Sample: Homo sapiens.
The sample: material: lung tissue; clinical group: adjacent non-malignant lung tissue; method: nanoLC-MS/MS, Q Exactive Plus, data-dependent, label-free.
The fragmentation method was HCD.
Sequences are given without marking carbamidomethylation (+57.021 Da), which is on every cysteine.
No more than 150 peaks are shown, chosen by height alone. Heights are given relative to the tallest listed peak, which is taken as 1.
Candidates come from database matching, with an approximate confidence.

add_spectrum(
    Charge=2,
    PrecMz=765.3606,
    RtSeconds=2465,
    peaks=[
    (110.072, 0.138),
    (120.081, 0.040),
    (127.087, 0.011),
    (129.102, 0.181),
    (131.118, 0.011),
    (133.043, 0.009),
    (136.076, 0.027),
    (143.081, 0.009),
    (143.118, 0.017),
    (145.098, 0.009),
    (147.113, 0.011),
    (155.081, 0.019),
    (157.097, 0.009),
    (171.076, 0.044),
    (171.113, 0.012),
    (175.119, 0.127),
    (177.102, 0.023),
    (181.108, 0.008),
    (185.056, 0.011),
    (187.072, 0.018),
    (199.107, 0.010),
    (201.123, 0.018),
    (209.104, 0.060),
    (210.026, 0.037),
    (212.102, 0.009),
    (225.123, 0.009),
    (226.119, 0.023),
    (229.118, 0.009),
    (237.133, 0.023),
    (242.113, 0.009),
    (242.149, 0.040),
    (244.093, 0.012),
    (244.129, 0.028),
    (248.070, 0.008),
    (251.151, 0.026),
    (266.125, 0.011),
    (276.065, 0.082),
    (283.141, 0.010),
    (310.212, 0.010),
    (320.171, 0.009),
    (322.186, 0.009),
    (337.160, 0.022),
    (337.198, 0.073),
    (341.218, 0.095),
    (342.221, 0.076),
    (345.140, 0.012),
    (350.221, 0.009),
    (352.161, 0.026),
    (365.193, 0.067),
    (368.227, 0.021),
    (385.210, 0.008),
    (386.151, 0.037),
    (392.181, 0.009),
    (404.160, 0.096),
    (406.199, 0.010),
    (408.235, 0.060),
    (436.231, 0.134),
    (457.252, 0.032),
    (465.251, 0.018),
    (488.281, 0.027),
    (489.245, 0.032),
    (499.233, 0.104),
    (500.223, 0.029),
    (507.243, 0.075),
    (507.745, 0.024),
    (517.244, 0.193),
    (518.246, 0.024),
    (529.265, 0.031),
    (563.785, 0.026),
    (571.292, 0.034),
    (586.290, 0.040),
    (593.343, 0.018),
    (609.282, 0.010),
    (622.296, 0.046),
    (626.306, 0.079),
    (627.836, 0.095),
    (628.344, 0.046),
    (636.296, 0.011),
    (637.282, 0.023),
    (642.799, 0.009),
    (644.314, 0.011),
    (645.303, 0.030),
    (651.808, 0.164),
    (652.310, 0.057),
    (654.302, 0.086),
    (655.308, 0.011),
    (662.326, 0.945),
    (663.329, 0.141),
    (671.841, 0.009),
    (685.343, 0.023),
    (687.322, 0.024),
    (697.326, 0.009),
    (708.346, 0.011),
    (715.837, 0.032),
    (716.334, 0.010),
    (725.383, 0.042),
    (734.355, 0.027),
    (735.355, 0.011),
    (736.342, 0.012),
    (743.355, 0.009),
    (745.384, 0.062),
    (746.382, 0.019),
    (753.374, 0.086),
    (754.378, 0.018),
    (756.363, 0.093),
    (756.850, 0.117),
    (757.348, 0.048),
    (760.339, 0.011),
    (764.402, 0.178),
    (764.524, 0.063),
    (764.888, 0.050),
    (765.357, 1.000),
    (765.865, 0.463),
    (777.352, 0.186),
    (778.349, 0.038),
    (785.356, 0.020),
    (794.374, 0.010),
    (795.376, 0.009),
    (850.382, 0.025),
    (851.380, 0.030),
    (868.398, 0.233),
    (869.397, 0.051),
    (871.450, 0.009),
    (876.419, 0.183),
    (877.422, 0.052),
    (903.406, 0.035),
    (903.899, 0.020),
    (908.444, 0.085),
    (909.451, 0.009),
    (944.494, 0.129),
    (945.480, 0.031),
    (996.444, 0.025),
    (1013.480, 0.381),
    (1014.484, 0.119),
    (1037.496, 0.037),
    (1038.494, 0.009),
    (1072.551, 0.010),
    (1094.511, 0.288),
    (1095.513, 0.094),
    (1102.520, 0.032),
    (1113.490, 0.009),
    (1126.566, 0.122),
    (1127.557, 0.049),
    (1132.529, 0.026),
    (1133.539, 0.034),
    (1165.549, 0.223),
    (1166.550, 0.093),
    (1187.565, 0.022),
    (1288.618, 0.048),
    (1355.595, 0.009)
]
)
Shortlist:
1. CDKLHVDPENFR, probability 99%
Chemical formula: C65H100N20O21S | Error: -1.7 ppm | Measured neutral mass: 1528.707 Da
Explained peaks:
  110.072 imm. H
  120.081 imm. F
  133.043 a(1)
  175.119 y(1)
  237.133 internal HV
  244.093 internal EN
  244.129 internal DK
  248.070 a(2)
  251.151 internal LH
  276.065 b(2)
  322.186 y(2)
  350.221 internal LHV
  352.161 internal HVD
  386.151 b(3)-H2O
  404.160 b(3)
  436.231 y(3)
  499.233 b(4)-H2O
  507.243 y(8) 2+
  507.745 y(8) 2+ isotope
  517.244 b(4)
  518.246 b(4) isotope
  563.785 y(9) 2+
  626.306 a(5)
  627.836 y(10) 2+
  636.296 b(5)-H2O
  637.282 b(5)-NH3
  644.314 y(5)-H2O
  645.303 y(5)-NH3
  654.302 b(5)
  655.308 b(5) isotope
  662.326 y(5)
  663.329 y(5) isotope
  685.343 y(11) 2+
  736.342 b(6)-NH3
  753.374 b(6)
  754.378 b(6) isotope
  756.363 precursor-H2O 2+
  756.850 precursor-NH3 2+
  757.348 precursor-NH3 2+ isotope
  765.357 precursor 2+
  765.865 precursor 2+ isotope
  777.352 y(6)
  778.349 y(6) isotope
  850.382 b(7)-H2O
  851.380 b(7)-NH3
  868.398 b(7)
  869.397 b(7) isotope
  876.419 y(7)
  877.422 y(7) isotope
  1013.480 y(8)
  1014.484 y(8) isotope
  1126.566 y(9)
  1355.595 b(11)